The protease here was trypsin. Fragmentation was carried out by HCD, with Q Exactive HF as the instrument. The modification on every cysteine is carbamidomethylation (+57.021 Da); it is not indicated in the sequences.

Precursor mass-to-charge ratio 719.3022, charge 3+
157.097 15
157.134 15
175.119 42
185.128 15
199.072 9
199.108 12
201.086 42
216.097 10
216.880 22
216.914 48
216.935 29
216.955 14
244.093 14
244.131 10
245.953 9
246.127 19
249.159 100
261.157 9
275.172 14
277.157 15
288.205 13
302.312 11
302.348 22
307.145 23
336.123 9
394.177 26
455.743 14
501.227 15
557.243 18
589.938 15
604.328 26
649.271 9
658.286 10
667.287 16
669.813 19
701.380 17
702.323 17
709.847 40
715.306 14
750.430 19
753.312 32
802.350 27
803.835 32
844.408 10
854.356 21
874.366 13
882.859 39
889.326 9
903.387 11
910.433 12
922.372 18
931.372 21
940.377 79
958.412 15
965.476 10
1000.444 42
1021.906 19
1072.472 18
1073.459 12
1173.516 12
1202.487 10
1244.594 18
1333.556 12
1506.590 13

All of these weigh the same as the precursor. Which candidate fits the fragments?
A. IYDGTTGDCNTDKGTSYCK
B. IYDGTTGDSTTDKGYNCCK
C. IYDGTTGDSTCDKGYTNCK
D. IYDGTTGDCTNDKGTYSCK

D: IYDGTTGDCTNDKGTYSCK.

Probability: 99%
Fragment annotation: y2 +CK at 307.145 | y3 +S at 394.177 | y4 +Y at 557.243 | y5 +T at 658.286 | y6 +G at 715.306 | y8 +DK at 958.412 | y9 +N at 1072.472 | y10 +T at 1173.516 | y11 +C at 1333.556 | y11++ at 667.287 | y13++ +GD at 753.312 | y14++ +T at 803.835 | y15++ +T at 854.356 | y16++ +G at 882.859 | y17++ +D at 940.377 | y18++ +Y at 1021.906 | b2 +IY at 277.157 | y16-NH3++ at 874.366 | y17-H2O++ at 931.372 | a2 at 249.159 | internal TN at 216.097 | internal DK at 244.131 | internal YDG at 336.123